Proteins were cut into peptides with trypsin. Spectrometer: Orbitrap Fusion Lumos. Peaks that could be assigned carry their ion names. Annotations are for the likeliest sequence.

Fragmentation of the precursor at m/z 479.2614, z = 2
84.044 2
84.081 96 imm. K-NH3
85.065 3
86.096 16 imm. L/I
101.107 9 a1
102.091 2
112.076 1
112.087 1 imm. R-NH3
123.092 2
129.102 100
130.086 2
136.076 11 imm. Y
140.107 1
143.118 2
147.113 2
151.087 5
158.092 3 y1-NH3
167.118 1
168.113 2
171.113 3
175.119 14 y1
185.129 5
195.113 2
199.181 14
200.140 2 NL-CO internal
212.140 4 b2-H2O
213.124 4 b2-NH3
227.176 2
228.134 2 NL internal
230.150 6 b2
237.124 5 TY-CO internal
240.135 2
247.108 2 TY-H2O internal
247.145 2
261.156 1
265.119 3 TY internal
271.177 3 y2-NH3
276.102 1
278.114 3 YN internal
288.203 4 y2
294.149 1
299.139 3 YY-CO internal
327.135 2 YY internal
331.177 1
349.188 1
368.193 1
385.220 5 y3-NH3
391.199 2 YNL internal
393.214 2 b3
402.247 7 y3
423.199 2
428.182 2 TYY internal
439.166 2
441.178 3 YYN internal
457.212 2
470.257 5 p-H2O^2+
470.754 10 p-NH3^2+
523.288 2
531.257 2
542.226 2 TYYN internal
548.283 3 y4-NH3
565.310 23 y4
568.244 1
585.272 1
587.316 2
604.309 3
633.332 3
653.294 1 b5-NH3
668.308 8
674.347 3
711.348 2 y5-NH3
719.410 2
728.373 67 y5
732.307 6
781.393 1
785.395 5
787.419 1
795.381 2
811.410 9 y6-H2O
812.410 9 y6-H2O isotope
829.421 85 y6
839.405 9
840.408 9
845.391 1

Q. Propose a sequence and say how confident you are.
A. KTYYNLR 0.99
Another precursor seems to contribute: LIM[Oxidation]QYM[Oxidation]K, charge 2, m/z 479.74; its peaks: y1 147.113, b2 227.176, y2 294.149, y3 457.212, y4 585.272, y5 732.307, y6 845.391